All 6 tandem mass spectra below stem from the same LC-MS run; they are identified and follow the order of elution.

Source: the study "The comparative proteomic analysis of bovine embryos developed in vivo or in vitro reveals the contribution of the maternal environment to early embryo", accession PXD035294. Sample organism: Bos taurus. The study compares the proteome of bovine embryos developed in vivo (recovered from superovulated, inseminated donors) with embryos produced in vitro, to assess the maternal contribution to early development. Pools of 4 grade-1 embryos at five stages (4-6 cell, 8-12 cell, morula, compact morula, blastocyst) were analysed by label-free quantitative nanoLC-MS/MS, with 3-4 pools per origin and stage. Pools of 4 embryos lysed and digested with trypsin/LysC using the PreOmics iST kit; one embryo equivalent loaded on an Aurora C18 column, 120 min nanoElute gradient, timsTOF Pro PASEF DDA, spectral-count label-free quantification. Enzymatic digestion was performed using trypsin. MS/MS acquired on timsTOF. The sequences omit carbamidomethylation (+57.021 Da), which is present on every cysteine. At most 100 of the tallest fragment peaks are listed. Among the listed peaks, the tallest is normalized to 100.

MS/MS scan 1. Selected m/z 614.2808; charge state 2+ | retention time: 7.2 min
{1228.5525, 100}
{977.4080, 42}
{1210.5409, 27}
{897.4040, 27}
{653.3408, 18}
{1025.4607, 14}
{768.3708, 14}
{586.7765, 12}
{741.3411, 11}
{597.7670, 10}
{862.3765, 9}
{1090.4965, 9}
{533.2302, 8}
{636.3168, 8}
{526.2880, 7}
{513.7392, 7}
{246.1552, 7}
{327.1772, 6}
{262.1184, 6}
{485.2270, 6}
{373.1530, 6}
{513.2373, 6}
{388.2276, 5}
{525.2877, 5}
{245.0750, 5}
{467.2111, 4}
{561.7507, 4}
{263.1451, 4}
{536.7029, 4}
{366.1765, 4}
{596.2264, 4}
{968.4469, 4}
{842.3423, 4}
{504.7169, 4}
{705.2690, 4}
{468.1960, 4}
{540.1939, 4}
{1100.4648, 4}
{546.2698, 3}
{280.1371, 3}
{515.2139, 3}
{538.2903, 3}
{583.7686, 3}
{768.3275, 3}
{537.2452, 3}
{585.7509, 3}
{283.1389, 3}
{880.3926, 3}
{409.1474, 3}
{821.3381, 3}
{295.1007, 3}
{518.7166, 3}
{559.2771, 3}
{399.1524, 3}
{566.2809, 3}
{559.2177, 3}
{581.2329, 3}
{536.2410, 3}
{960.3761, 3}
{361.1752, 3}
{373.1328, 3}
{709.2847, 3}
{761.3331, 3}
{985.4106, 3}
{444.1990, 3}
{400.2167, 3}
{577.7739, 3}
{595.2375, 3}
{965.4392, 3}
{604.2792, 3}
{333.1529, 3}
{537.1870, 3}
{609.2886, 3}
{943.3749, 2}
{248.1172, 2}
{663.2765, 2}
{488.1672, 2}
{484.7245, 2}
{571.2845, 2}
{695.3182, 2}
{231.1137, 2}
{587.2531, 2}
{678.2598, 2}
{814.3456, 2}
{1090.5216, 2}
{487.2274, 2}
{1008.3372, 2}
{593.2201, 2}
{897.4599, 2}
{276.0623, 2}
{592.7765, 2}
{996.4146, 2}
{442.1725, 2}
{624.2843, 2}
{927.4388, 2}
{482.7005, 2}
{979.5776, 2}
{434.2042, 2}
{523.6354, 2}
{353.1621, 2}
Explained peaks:
* 361.18 = y(3) +EGR
* 533.23 = y(5) +GD
* 761.33 = y(7) +VE
* 862.38 = y(8) +T
* 977.41 = y(9) +D
* 1090.50 = y(10) +I
* 366.18 = b(3) +HID
* 566.28 = b(5) +TV
* 695.32 = b(6) +E
* 434.20 = b(8)^2 +GD
* 996.41 = b(9) +E
* 515.21 = y(5)-H2O
* 960.38 = y(9)-NH3
* 537.25 = y(10)-NH3^2
Peptide call: HIDTVEGDEGR
Assignment confidence: very strong
Lower-ranked matches: nothing close
Modifications: none; Formula: C49H78N16O21; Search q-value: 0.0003; Neutral mass: 1226.547 Da

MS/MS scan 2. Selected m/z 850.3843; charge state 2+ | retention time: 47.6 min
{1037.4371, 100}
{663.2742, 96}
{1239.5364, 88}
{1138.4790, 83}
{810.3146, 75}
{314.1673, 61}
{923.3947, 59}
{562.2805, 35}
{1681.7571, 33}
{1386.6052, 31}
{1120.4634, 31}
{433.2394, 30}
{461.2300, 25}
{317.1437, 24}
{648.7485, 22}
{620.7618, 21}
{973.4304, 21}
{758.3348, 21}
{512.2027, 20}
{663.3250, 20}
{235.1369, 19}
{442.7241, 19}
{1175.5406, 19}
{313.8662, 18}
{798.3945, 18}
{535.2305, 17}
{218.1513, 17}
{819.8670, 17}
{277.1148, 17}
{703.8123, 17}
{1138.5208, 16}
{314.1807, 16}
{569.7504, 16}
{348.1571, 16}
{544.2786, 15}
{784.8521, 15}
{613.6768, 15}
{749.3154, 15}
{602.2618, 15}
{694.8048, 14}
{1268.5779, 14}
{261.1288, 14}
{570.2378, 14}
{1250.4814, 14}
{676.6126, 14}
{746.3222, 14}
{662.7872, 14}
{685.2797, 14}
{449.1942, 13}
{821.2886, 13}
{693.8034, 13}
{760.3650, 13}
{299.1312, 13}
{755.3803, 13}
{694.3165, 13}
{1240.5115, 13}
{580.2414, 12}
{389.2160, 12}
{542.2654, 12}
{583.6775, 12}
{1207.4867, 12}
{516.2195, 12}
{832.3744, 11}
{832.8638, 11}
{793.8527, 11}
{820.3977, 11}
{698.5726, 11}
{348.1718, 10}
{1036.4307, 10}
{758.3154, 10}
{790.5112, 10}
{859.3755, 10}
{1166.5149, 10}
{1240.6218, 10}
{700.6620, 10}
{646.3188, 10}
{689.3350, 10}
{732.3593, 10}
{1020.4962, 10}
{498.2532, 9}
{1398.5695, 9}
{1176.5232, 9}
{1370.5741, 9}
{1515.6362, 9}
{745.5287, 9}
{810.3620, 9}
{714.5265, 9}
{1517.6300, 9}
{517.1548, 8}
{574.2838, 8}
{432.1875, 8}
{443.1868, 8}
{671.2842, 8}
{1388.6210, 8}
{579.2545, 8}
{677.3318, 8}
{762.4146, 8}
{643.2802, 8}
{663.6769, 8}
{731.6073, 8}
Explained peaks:
* 663.27 = y(5)
* 810.31 = y(6) +M(ox)
* 923.39 = y(7) +L
* 1037.44 = y(8) +N
* 1138.48 = y(9) +T
* 569.75 = y(9)^2
* 1239.54 = y(10) +T
* 1386.61 = y(11) +F
* 693.80 = y(11)^2
* 1515.64 = y(12) +E
* 758.33 = y(12)^2
* 793.85 = y(13)^2 +A
* 314.17 = b(3) +IAE
* 461.23 = b(4) +F
* 562.28 = b(5) +T
* 663.33 = b(6) +T
* 1166.51 = b(10)
* 516.22 = y(4)-H2O
* 1120.46 = y(9)-H2O
* 1175.54 = y(10)-CH4SO
* 685.28 = y(11)-NH3^2
* 749.32 = y(12)-H2O^2
* 784.85 = y(13)-H2O^2
* 544.28 = b(5)-H2O
* 760.37 = b(7)-NH3
* 433.24 = a(4)
* 277.11 = int. EF
* 299.13 = int. TTN-H2O
* 317.14 = int. TTN
Peptide call: IAEFTTNLM(ox)EEEEK
Assignment confidence: very strong
Lower-ranked matches: nothing close
Modifications: oxidation on M9; Formula: C72H114N16O29S; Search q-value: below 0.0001; Neutral mass: 1698.754 Da

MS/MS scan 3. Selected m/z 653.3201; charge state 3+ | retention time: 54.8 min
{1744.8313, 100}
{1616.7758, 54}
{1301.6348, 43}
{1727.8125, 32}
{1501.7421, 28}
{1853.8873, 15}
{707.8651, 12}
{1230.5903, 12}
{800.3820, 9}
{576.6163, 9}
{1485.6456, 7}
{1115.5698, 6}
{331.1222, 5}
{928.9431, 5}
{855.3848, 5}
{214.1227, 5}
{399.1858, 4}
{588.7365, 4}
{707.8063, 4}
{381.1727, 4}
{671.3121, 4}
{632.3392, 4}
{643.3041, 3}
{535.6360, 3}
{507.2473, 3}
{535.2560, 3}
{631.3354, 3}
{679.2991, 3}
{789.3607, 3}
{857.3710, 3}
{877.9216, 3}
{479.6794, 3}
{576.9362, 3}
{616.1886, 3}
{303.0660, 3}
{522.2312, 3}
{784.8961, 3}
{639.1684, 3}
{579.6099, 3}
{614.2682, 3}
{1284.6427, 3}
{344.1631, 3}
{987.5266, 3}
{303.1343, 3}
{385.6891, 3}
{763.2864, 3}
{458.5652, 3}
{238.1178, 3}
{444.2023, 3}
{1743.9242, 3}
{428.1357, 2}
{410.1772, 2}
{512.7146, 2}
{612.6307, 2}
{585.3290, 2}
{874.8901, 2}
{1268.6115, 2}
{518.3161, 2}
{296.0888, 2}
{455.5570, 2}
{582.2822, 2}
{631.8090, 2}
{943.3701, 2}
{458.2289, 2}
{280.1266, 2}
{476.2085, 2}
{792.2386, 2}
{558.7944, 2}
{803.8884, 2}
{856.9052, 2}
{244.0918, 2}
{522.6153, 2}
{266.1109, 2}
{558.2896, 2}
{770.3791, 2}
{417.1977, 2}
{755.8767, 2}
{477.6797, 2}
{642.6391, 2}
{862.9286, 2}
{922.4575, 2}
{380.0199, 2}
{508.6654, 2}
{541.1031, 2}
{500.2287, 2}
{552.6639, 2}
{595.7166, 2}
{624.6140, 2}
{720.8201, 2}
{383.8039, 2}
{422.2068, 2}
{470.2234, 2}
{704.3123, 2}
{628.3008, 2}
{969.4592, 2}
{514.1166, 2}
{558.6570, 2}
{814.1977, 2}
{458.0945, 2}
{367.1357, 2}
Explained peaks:
* 631.34 = y(6)
* 1115.57 = y(10)
* 558.29 = y(10)^2
* 1230.59 = y(11) +D
* 1301.63 = y(12) +A
* 707.87 = y(13)^2 +I
* 1501.74 = y(14) +S
* 1616.78 = y(15) +D
* 1744.83 = y(16) +Q
* 582.28 = y(16)^3
* 922.46 = y(17)^2 +V
* 800.38 = y(15)-NH3^2
* 1727.81 = y(16)-NH3
* 244.09 = int. QD
* 331.12 = int. QDS
* 444.20 = int. QDSI
* 558.79 = y(10)^2 iso1
Peptide call: NVQDSIADAEQRGENALK
Assignment confidence: very strong
Lower-ranked matches: nothing close
Modifications: none; Formula: C79H132N26O32; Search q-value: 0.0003; Neutral mass: 1956.938 Da

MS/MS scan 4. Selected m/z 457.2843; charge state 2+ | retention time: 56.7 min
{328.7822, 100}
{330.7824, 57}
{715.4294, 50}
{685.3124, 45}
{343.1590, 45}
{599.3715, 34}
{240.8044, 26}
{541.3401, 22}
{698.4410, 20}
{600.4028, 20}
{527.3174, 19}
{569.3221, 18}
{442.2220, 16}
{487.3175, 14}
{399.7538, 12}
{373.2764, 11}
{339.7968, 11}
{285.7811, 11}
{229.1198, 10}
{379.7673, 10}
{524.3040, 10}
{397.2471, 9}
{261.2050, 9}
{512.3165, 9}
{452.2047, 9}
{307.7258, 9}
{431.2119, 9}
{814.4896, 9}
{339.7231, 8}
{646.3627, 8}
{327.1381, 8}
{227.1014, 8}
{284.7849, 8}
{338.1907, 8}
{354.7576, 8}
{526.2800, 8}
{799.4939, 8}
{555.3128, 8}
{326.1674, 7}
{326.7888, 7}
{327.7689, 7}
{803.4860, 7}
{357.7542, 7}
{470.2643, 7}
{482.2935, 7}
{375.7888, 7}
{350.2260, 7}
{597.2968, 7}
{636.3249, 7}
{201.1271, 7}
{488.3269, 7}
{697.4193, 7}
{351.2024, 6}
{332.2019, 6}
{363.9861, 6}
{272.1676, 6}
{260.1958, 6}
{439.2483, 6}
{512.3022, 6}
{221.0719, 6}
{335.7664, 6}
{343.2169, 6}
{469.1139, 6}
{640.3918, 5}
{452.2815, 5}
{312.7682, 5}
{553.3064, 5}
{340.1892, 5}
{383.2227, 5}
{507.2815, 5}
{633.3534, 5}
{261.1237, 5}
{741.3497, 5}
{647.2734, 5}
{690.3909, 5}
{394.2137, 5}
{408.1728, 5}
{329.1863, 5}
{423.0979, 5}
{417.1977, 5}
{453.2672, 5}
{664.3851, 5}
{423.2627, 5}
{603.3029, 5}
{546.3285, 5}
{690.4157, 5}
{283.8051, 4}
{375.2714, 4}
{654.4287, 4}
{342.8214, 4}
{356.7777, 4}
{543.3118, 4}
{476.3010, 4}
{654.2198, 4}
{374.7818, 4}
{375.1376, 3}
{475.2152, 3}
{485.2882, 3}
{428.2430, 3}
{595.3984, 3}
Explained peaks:
* 260.20 = y(2) +LK
* 373.28 = y(3) +L
* 487.32 = y(4) +N
* 600.40 = y(5) +L
* 715.43 = y(6) +D
* 814.49 = y(7) +V
* 697.42 = y(6)-H2O
Peptide call: VVDLNLLK
Assignment confidence: strong
Lower-ranked matches: nothing close
Modifications: none; Formula: C42H76N10O12; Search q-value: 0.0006; Neutral mass: 912.554 Da

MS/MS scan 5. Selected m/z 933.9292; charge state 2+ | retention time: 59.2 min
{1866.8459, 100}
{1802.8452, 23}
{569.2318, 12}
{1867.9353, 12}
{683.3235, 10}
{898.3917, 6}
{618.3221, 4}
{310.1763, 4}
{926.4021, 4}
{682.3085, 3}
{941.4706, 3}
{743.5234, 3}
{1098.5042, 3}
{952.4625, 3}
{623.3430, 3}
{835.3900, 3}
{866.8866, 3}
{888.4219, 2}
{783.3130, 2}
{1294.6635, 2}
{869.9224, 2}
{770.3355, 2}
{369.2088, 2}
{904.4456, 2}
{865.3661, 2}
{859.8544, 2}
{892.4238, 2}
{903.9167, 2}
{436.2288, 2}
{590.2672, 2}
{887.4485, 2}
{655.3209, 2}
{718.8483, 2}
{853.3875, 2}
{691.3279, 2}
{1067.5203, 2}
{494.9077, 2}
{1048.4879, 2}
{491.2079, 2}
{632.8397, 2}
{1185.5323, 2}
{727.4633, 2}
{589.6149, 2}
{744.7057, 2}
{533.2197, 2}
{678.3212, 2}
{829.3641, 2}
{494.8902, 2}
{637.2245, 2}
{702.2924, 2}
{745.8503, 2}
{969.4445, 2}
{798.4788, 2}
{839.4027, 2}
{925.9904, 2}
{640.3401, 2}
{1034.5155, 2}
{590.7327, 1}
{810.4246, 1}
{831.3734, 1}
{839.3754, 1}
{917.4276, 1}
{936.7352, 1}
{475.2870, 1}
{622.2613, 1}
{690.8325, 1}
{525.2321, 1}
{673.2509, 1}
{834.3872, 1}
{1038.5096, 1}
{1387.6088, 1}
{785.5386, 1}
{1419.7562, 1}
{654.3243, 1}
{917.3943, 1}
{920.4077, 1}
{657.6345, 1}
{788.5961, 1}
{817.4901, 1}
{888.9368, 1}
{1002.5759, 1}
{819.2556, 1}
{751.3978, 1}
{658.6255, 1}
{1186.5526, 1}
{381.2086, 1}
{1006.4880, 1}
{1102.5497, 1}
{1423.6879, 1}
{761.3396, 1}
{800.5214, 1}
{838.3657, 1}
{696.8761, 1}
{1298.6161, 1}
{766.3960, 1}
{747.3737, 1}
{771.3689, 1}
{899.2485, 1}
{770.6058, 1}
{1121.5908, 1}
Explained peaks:
* 310.18 = y(2) +YK
* 898.39 = y(7)
* 1098.50 = y(9) +SL
* 1185.53 = y(10) +S
* 1298.62 = y(11) +L
* 839.40 = y(14)^2 +LEH
* 569.23 = b(4)
* 682.31 = b(5) +L
* 834.39 = y(7)-CH4SO
* 618.32 = b(5)-CH4SO
* 838.37 = b(7)-H2O
* 770.34 = b(13)-H2O^2
* 654.32 = a(5)
* 1866.85 = parent
Peptide call: (ac)-M(ox)LEHLSSLPTQM(ox)DYK
Assignment confidence: strong
Lower-ranked matches: nothing close
Modifications: acetylation on the N-terminus, oxidation on M1 and oxidation on M12; Formula: C80H127N19O28S2; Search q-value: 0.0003; Neutral mass: 1865.844 Da

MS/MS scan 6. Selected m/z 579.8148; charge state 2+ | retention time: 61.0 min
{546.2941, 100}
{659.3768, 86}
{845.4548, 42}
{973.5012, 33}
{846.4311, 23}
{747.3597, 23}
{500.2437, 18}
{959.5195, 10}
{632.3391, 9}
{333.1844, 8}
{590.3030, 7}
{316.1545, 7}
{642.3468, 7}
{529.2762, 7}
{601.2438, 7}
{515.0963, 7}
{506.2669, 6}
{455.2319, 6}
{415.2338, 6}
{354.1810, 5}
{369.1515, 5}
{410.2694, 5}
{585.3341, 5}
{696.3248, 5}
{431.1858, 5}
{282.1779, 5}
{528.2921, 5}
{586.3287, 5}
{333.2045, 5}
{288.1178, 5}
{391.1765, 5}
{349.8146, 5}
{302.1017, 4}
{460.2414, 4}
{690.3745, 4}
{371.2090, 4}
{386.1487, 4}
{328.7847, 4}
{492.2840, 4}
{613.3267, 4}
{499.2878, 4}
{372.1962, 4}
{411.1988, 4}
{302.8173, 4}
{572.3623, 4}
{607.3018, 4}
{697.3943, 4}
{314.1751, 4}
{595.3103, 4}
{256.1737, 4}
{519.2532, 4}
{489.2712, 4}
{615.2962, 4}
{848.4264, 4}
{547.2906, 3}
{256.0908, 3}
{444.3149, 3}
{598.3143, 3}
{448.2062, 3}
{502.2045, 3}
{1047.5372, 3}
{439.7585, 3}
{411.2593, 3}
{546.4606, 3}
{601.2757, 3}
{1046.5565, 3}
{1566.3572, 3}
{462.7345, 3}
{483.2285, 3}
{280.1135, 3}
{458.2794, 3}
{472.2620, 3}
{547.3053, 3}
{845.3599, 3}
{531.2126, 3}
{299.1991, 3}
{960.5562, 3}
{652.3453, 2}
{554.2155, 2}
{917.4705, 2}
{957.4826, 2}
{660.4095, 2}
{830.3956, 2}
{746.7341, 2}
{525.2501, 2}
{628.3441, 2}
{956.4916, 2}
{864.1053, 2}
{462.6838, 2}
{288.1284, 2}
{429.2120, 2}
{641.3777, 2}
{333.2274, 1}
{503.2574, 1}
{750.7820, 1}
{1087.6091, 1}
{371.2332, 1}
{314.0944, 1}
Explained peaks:
* 489.27 = y(5)
* 546.29 = y(6) +G
* 659.38 = y(7) +I
* 845.45 = y(8) +W
* 500.24 = b(4)
* 613.33 = b(5) +I
* 415.23 = y(4)-NH3
* 528.29 = y(6)-H2O
* 529.28 = y(6)-NH3
* 641.38 = y(7)-H2O
* 642.35 = y(7)-NH3
* 956.49 = y(9)-H2O
* 957.48 = y(9)-NH3
* 595.31 = b(5)-H2O
* 652.35 = b(6)-H2O
* 585.33 = a(5)
* 411.20 = int. LEW-H2O
* 429.21 = int. LEW
Peptide call: ALEWIGGISGR
Assignment confidence: very strong
Lower-ranked matches: nothing close
Modifications: none; Formula: C52H83N15O15; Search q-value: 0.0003; Neutral mass: 1157.615 Da